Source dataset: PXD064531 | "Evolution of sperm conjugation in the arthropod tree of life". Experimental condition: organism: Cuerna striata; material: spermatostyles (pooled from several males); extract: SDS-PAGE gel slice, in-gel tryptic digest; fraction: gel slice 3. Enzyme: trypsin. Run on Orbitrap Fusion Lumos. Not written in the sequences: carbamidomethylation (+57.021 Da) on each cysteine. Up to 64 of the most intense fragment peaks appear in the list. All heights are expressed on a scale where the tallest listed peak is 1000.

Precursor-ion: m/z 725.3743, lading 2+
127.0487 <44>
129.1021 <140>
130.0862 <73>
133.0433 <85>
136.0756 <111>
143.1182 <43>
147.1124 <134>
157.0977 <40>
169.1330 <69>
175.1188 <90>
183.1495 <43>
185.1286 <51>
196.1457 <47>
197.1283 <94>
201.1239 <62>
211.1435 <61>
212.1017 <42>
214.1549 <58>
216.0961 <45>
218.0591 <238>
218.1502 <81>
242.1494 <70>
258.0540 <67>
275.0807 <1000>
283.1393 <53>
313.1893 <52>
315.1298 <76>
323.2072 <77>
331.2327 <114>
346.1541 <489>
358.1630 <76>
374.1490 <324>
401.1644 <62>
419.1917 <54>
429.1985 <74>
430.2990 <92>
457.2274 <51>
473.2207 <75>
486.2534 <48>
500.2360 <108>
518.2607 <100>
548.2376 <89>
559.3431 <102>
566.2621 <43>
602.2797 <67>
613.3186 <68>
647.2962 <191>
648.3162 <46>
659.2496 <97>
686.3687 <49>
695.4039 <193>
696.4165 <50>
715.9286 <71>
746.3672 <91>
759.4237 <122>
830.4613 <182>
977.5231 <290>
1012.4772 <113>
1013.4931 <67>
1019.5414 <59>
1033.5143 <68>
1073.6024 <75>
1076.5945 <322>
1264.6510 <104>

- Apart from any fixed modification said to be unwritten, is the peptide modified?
  No, there is none to report.

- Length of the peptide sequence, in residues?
  Length: 14 residues.

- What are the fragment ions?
  y1 +K at 147.1124, y2 +A at 218.1502, y3 +L at 331.2327, y4 +V at 430.2990, y5 +E at 559.3431, y7 +AE at 759.4237, y8 +A at 830.4613, y9 +F at 977.5231, y10 +V at 1076.5945, b2 +CG at 218.0591, b3 +G at 275.0807, b4 +V at 374.1490, b5 +V at 473.2207, y1-H2O at 129.1021, y1-NH3 at 130.0862, y2-NH3 at 201.1239, b6-H2O at 602.2797, a1 at 133.0433, a4 at 346.1541, internal-GV at 157.0977, internal-LA at 185.1286, internal-GGVV at 313.1893, internal-EEV at 358.1630, internal-AAEE at 401.1644, internal-FAAE at 419.1917, internal-AEEV at 429.1985

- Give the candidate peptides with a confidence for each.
  CGGVVFAAEEVLAK, firm